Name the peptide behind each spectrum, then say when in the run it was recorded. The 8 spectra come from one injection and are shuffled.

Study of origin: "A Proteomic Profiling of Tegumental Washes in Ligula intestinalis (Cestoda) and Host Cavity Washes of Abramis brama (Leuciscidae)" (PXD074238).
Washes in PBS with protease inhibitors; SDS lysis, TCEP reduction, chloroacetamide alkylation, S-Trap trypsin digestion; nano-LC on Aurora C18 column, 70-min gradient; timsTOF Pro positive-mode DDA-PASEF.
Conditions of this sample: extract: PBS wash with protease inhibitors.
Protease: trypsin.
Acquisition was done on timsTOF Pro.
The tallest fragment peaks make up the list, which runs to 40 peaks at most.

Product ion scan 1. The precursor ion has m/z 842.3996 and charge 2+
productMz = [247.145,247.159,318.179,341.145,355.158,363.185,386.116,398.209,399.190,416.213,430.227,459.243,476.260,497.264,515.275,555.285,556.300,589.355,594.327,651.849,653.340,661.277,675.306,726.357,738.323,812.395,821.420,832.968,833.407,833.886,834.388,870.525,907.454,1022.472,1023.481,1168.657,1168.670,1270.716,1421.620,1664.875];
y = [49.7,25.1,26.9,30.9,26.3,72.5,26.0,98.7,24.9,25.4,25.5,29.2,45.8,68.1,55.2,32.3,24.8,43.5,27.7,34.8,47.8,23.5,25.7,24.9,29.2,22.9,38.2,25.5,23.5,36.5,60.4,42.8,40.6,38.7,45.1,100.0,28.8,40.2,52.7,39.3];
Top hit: VFANTEDSAC(cam)LLGMR, 99%
Identified fragments:
  247.145 b2+
  318.179 b3+
  363.185 y3+
  459.243 y4-NH3+
  476.260 y4+
  589.355 y5+
  675.306 y12-NH3++
  833.886 p-NH3++
  834.388 p-NH3++ M+1
  907.454 y8+
  1022.472 y9+
  1023.481 y9+ M+1
Retention time: 47.8 min

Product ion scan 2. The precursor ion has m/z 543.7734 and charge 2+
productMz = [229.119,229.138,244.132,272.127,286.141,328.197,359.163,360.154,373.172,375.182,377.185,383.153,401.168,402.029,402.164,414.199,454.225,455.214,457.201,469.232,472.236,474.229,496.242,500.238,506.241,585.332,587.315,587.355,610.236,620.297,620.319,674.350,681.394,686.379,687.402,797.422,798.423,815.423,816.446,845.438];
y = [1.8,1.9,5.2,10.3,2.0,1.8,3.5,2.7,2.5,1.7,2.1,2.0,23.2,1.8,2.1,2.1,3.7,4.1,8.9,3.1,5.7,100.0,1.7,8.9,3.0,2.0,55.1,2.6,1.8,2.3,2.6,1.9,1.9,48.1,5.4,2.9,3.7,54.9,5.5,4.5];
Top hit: DGVEVLPSDR, 99%
Identified fragments:
  229.119 int. VE
  244.132 a3+
  272.127 b3+
  286.141 int. GVE
  359.163 y3-H2O+
  360.154 y3-NH3+
  373.172 a4+
  377.185 y3+
  383.153 b4-H2O+
  401.168 b4+
  457.201 y4-NH3+
  474.229 y4+
  500.238 b5+
  587.315 y5+
  686.379 y6+
  797.422 y7-H2O+
  815.423 y7+
Retention time: 30.5 min

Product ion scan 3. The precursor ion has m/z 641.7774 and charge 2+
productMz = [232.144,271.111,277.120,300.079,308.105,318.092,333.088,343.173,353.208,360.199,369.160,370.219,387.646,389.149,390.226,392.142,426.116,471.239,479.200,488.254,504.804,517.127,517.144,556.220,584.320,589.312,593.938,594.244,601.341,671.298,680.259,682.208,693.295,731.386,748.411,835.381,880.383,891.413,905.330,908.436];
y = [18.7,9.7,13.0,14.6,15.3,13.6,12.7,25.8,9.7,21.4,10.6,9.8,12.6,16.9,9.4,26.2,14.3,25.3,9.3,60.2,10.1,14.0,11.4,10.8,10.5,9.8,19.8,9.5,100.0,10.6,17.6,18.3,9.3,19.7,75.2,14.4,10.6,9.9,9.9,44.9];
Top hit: DSDGC(cam)FIQQGR, 99%
Identified fragments:
  232.144 y2+
  300.079 b3-H2O+
  308.105 int. C(cam)F
  318.092 b3+
  333.088 int. DGC(cam)
  343.173 y3-NH3+
  360.199 y3+
  471.239 y4-NH3+
  488.254 y4+
  517.127 b5-H2O+
  584.320 y5-NH3+
  601.341 y5+
  682.208 b6+
  731.386 y6-NH3+
  748.411 y6+
  891.413 y7-NH3+
  905.330 b8-H2O+
  908.436 y7+
Retention time: 26.1 min

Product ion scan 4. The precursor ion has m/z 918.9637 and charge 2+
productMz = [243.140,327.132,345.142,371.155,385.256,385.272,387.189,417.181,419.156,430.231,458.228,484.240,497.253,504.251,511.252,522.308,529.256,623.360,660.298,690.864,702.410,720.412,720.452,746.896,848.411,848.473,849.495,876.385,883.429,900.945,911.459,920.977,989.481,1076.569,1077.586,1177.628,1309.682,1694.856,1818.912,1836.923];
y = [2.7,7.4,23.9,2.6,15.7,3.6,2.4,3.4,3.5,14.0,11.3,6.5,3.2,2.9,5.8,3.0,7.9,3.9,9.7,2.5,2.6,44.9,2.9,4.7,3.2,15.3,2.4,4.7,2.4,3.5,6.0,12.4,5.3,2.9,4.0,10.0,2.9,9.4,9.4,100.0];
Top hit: AASDIAMTDLQPTHPIR, 99%
Identified fragments:
  327.132 b4-H2O+
  345.142 b4+
  385.256 y3+
  387.189 int. ASDI
  419.156 int. AMTD
  430.231 a5+
  458.228 b5+
  511.252 b6-H2O+
  522.308 y4+
  529.256 b6+
  623.360 y5+
  660.298 b7+
  702.410 y6-H2O+
  720.412 y6+
  746.896 y13++
  848.473 y7+
  876.385 b9+
  989.481 b10+
  1076.569 y9+
  1177.628 y10+
  1694.856 y15+
  1836.923 p+
Retention time: 39.9 min

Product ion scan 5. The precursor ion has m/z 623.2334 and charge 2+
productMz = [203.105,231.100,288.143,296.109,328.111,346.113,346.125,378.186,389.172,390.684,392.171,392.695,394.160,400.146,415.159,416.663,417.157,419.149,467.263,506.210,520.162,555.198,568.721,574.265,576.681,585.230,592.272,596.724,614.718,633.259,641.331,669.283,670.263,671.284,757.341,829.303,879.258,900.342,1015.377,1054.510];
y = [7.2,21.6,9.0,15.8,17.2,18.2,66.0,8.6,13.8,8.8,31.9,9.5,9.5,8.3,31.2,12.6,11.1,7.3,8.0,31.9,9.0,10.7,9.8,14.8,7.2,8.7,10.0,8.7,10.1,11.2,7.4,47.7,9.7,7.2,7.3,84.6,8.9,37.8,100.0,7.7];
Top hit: TEDAC(cam)YNC(cam)GR, 99%
Identified fragments:
  203.105 a2+
  231.100 b2+
  328.111 b3-H2O+
  346.125 b3+
  392.171 y3+
  415.159 y6++
  417.157 b4+
  506.210 y4+
  614.718 p-NH3++
  669.283 y5+
  829.303 y6+
  900.342 y7+
  1015.377 y8+
Retention time: 11.5 min

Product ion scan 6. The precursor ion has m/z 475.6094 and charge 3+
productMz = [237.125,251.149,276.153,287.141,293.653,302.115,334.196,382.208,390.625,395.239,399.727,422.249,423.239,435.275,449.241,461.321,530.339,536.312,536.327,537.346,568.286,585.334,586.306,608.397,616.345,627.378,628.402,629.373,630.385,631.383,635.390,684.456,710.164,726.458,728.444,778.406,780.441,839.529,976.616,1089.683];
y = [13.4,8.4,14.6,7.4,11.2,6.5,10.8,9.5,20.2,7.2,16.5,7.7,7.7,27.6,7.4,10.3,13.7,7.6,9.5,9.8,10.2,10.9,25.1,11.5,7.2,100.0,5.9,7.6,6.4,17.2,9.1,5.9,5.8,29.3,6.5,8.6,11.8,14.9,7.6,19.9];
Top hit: YTALHLVPLIER, 99%
Identified fragments:
  237.125 a2+
  251.149 int. LH
  293.653 b5++
  399.727 b7++
  423.239 int. TALH
  435.275 int. ALHL
  449.241 b4+
  530.339 y4+
  536.327 y9-H2O++
  568.286 b5-H2O+
  586.306 b5+
  627.378 y5+
  631.383 y11++
  726.458 y6+
  780.441 b7-H2O+
  839.529 y7+
  1089.683 y9+
Retention time: 53.2 min

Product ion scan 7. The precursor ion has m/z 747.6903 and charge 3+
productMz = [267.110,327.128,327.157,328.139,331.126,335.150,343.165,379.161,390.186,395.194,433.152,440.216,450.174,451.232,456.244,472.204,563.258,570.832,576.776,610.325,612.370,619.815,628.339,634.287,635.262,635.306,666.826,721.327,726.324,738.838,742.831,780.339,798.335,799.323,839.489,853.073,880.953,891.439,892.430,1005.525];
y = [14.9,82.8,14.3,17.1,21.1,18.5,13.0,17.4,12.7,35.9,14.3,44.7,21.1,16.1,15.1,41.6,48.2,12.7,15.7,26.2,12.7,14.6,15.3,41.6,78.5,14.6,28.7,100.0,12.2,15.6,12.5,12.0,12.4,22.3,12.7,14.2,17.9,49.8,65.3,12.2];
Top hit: (ac)-VDSQYYLPNDIGISALDC(cam)R, 99%
Identified fragments:
  327.128 int. PND
  331.126 int. DSQ
  335.150 y2+
  379.161 int. SQY
  433.152 y3-NH3+
  440.216 int. YYL
  450.174 y3+
  472.204 b4+
  563.258 y4+
  634.287 y5+
  635.262 b5+
  721.327 y6+
  798.335 b6+
  891.439 y8+
Retention time: 66.5 min

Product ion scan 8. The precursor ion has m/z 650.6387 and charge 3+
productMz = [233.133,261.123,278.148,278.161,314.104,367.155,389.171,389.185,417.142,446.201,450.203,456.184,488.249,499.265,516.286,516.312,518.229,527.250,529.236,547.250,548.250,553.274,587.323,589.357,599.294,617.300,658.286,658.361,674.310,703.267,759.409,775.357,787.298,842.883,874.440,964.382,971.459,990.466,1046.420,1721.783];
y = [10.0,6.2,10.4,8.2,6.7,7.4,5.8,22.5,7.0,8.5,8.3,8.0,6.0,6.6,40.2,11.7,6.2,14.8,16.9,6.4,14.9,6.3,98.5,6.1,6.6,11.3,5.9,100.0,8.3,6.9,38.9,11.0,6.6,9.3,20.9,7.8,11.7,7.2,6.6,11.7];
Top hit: VEPYQGTWDDTAANNIR, 99%
Identified fragments:
  261.123 int. PY
  417.142 int. WDD
  446.201 int. PYQG
  499.265 y4-NH3+
  516.286 y4+
  547.250 int. PYQGT
  587.323 y5+
  617.300 b5+
  658.361 y6+
  674.310 b6+
  759.409 y7+
  775.357 b7+
  874.440 y8+
  971.459 y9-H2O+
  1721.783 y15+
Retention time: 39.3 min